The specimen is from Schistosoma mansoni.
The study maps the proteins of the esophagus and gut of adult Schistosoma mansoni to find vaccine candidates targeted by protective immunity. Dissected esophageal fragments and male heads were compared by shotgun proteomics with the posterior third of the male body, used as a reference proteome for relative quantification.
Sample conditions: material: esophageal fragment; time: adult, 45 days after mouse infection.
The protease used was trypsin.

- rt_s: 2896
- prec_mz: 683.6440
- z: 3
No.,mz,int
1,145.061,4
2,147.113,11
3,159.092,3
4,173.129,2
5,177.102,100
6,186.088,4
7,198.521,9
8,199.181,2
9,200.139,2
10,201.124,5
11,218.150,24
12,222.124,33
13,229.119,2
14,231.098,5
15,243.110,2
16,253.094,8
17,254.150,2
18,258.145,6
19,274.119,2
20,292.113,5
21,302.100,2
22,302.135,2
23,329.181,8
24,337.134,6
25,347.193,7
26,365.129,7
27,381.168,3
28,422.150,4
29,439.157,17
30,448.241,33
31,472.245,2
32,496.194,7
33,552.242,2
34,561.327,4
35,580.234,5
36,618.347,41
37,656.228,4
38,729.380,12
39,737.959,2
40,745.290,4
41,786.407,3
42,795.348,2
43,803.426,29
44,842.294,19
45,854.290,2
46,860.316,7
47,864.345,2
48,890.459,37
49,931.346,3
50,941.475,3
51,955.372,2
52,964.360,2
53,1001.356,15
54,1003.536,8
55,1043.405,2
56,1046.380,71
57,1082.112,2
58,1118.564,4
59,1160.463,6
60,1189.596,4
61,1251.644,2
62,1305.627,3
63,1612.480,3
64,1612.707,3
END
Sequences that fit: {"(+57.02)-FC(+57.02)GWHDADLSGQGITEAK": "90%"}
Modifications: carbamidomethylation on the N-terminus and carbamidomethylation on C2 | Formula: C88H129N25O30S | Matched intensity: 79% | Bond coverage: 14 of 17 | Source protein: 2,3-bisphosphoglycerate-dependent phosphoglycerate mutase (Smp_096760, G4VJD5) | Position in protein: 22-39 | Organism: Schistosoma mansoni | Stretches of unproven order: F1-C2, W4-H5, G11-Q12
Marked peaks:
m/z 147.113: y1
m/z 218.150: y2
m/z 347.193: y3
m/z 448.241: y4
m/z 561.327: y5
m/z 618.347: y6
m/z 803.426: y8
m/z 890.459: y9
m/z 1003.536: y10
m/z 1118.564: y11
m/z 1189.596: y12
m/z 365.129: b2
m/z 422.150: b3
m/z 745.290: b5
m/z 860.316: b6
m/z 931.346: b7
m/z 1046.380: b8
m/z 580.234: b9(2+)
m/z 200.139: y2-H2O
m/z 201.124: y2-NH3
m/z 329.181: y3-H2O
m/z 729.380: y7-NH3
m/z 786.407: y8-NH3
m/z 177.102: a1
m/z 337.134: a2
m/z 145.061: SG internal
m/z 186.088: GQ internal
m/z 229.119: DL internal
m/z 231.098: TE internal
m/z 243.110: GQG internal
m/z 253.094: HD internal
m/z 258.145: LSG internal
m/z 302.100: DAD internal
m/z 302.135: TEA internal
m/z 381.168: GWH internal
m/z 439.157: HDAD internal
m/z 496.194: GWHD internal
m/z 159.092: imm(W)